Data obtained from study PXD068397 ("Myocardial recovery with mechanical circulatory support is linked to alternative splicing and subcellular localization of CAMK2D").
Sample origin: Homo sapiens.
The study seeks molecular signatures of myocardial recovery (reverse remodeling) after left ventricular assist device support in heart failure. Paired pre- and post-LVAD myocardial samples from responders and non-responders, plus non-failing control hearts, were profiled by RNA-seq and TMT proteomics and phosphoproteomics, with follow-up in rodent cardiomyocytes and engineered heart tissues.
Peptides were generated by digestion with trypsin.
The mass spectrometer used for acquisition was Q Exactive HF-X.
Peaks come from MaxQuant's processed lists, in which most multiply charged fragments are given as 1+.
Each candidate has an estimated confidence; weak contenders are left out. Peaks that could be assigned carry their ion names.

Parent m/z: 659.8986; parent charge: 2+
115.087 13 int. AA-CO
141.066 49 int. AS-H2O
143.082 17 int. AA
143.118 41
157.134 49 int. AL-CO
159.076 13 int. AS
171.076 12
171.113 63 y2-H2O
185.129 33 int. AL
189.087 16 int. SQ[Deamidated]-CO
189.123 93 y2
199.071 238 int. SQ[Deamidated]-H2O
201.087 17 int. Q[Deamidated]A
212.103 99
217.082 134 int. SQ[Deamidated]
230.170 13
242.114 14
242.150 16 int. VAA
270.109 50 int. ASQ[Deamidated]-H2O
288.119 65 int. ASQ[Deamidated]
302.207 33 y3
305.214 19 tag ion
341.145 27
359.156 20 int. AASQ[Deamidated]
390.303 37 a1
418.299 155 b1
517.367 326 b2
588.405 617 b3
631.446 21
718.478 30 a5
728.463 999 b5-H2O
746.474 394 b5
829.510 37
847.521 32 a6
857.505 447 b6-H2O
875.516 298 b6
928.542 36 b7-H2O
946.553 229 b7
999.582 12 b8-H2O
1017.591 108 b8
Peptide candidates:
1. [TMTpro]-LVAASQ[Deamidated]AALGL, probability 99%
Mods: a TMTpro tag on the N-terminus and deamidation on Q6; Formula: C53[13C]7H104N12[15N]2O18; Calculated mass: 1317.7829 Da; Mass error: -0.2 ppm; Cleavages seen: 8 of 10; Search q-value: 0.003; Taxon: Homo sapiens; Neutral mass: 1317.783 Da